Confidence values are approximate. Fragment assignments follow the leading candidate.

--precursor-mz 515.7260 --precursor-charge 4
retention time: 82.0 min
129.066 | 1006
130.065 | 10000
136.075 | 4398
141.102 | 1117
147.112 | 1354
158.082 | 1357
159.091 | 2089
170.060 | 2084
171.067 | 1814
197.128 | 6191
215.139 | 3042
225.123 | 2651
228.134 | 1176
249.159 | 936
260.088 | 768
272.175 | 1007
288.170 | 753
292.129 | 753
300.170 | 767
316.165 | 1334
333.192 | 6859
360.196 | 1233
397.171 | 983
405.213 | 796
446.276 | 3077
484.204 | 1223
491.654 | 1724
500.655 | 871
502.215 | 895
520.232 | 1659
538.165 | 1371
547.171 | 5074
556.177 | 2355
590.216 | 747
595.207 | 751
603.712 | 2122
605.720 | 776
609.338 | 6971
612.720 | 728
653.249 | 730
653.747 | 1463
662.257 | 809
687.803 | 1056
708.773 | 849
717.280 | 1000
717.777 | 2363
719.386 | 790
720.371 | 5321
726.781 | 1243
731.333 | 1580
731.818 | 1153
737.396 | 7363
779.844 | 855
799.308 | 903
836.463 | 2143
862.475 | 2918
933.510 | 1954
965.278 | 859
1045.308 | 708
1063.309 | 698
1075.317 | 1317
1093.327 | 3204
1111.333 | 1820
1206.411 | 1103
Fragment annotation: y1 +K (147.112); y2 +W (333.192); y3 +I (446.276); y4 +Y (609.338); y5 +Q (737.396); y6 +V (836.463); y10^2 (687.803); y12^2 +PS (779.844); b5 (502.215); b10 (1111.333); y2-17 (316.165); y5-17 (720.371); b2-18 (225.123); b4-18 (397.171); b5-18 (484.204); b9-18 (965.278); b10-18 (1093.327); b11-18 (1206.411); a2 (215.139); internal VQ (228.134); internal GDS (260.088); internal IW-28 (272.175); internal QY (292.129); internal IW (300.170); internal QYI (405.213); Y immonium (136.075); W immonium (159.091)
Peptide call: ELGDSPSDEQIVQYIWK with an iron(III) ion in place of three protons (+52.911 Da) (unlocalised)
Match probability: 90%
Neutral mass: 2058.875 Da

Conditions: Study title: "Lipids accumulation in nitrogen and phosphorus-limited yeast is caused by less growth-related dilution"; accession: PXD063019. Species in the dataset: Yarrowia lipolytica and Rhodotorula toruloides. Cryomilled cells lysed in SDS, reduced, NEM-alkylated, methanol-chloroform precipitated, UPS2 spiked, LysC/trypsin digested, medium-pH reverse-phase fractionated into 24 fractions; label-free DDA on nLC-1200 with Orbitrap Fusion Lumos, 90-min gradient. The protein sample was treated with trypsin for digestion. The experiment used HCD for fragmentation.